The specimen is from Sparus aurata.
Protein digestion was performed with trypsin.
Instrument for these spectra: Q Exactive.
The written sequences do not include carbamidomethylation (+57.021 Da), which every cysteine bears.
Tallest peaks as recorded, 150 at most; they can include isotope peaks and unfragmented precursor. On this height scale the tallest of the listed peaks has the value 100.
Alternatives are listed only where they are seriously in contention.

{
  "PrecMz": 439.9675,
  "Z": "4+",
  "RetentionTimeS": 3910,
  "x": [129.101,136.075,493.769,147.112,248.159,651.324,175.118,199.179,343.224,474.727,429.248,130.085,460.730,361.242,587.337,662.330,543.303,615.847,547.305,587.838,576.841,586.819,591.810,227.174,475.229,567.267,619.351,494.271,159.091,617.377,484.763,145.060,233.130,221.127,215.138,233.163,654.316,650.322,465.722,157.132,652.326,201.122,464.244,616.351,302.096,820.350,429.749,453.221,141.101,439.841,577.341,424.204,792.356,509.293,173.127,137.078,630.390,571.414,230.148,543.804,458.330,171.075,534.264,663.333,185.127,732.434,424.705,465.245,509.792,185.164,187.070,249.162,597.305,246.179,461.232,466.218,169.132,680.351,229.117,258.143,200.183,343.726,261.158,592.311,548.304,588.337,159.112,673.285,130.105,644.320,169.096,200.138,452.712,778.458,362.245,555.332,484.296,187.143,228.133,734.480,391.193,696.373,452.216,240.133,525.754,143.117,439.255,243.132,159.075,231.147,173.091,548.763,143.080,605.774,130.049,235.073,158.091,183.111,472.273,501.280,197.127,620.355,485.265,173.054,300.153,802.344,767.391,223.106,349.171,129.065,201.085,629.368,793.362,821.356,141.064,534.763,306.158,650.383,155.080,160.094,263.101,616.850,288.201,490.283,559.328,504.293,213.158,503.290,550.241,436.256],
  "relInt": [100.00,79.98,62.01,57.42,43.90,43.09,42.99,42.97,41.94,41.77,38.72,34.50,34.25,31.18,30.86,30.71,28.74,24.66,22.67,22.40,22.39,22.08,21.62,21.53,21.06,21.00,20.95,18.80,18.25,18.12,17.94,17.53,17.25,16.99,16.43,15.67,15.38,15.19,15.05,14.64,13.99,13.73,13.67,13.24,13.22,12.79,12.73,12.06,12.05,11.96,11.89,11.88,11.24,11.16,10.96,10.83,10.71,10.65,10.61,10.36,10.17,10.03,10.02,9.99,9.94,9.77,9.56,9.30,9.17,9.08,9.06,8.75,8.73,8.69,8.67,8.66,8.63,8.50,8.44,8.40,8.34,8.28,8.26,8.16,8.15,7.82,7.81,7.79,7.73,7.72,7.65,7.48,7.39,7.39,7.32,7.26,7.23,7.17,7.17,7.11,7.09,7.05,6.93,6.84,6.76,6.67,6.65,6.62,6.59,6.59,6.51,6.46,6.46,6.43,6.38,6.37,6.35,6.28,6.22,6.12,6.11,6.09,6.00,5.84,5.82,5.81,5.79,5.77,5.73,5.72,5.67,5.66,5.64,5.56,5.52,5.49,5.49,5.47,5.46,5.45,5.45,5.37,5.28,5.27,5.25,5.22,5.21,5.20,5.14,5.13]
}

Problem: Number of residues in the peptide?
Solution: 15 residues long.

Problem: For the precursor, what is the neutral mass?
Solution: Taking the proton mass 1.00728 off the m/z and then multiplying by 4 gives 1755.841 Da.

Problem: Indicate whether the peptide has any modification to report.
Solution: No, none.

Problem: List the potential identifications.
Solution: KFDEGRNTFDGELTK [0.99]

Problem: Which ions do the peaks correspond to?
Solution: {"147.112": "y1", "248.159": "y2", "361.242": "y3", "490.283": "y4", "547.305": "y5", "662.330": "y6", "391.193": "b3", "424.204": "b7^2+", "474.727": "b8^2+", "605.774": "b10^2+", "129.101": "y1-H2O", "130.085": "y1-NH3", "230.148": "y2-H2O", "472.273": "y4-H2O", "644.320": "y6-H2O", "465.722": "b8-H2O^2+", "130.105": "y1-H2O M+1", "249.162": "y2 M+1", "362.245": "y3 M+1", "424.705": "b7^2+ M+1", "475.229": "b8^2+ M+1", "548.304": "y5 M+1", "663.333": "y6 M+1"}

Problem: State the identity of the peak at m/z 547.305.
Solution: The peak at m/z 547.305 comes from y5, that is, the last 5 residues (GELTK), charge 1+.

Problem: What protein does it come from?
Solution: Protein disulfide-isomerase (P4HB, A0A671TNP4), residues 206 to 220.

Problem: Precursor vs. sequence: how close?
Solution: Compared with the calculated m/z (439.9680), the error amounts to -1.1 ppm.